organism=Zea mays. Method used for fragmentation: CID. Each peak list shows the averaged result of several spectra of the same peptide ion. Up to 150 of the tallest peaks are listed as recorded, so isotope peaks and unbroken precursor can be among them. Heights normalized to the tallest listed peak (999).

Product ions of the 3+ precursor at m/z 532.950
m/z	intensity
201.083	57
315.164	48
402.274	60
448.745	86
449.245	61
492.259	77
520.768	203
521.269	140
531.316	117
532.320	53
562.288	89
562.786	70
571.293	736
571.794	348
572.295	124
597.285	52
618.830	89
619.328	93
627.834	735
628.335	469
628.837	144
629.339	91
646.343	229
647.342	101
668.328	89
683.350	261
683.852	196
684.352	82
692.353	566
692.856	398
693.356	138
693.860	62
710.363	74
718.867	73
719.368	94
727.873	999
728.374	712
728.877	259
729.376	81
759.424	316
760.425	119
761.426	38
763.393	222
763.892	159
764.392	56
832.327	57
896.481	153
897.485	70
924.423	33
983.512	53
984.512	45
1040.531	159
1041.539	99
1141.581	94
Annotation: y3 +VKR (402.274) | y4 +E (531.316) | y5 +D (646.343) | y6 +L (759.424) | y7 +H (896.481) | y7++ (448.745) | y8 +S (983.512) | y8++ (492.259) | y9 +G (1040.531) | y9++ (520.768) | y10 +T (1141.581) | y10++ (571.293) | y11++ +L (627.834) | y12++ +E (692.353) | y13++ +A (727.873) | y14++ +A (763.393) | y5-NH3++ (315.164) | y10-H2O++ (562.288) | y11-H2O++ (618.830) | y13-H2O++ (718.867) | int AE (201.083) | y7++ isotope (449.245) | y9++ isotope (521.269) | y4 isotope (532.320) | y10-H2O++ isotope (562.786) | y10++ isotope (571.794) | y10++ 2nd isotope (572.295) | y11-H2O++ isotope (619.328) | y11++ isotope (628.335) | y11++ 2nd isotope (628.837) | y11++ 3rd isotope (629.339) | y5 isotope (647.342) | y12++ isotope (692.856) | y12++ 2nd isotope (693.356) | y12++ 3rd isotope (693.860) | y13-H2O++ isotope (719.368) | y13++ isotope (728.374) | y13++ 2nd isotope (728.877) | y13++ 3rd isotope (729.376) | y6 isotope (760.425) | y6 2nd isotope (761.426) | y14++ isotope (763.892) | y14++ 2nd isotope (764.392) | y7 isotope (897.485) | y8 isotope (984.512) | y9 isotope (1041.539)
Top hit: AAAELTGSHLDEVKR
Estimated confidence: very high, 99%
Other candidates: -
Chemical formula: C67H113N21O24 | Explained intensity: 92%